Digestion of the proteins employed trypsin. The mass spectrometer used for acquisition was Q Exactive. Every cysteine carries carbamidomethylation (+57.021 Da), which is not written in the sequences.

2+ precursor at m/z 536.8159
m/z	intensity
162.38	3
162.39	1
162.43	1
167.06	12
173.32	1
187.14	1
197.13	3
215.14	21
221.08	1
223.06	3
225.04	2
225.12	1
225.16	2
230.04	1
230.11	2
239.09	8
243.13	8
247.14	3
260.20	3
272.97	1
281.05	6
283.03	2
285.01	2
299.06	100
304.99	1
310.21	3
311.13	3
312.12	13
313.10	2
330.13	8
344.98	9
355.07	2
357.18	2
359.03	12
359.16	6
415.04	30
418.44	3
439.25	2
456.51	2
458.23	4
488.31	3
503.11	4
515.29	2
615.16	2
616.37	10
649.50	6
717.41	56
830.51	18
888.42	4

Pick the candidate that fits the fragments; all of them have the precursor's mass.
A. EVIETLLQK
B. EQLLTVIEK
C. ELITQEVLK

Candidate C. Count of matched b and y ions: 0 for A, 1 for B and 6 for C.

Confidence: confident
Peak labels: 215.14 -> a2; 225.12 -> b2-H2O; 243.13 -> b2; 260.20 -> y2; 357.18 -> internal QEV; 359.16 -> internal TQE; 439.25 -> b4-H2O; 458.23 -> internal TQEV; 488.31 -> y4; 616.37 -> y5; 717.41 -> y6; 830.51 -> y7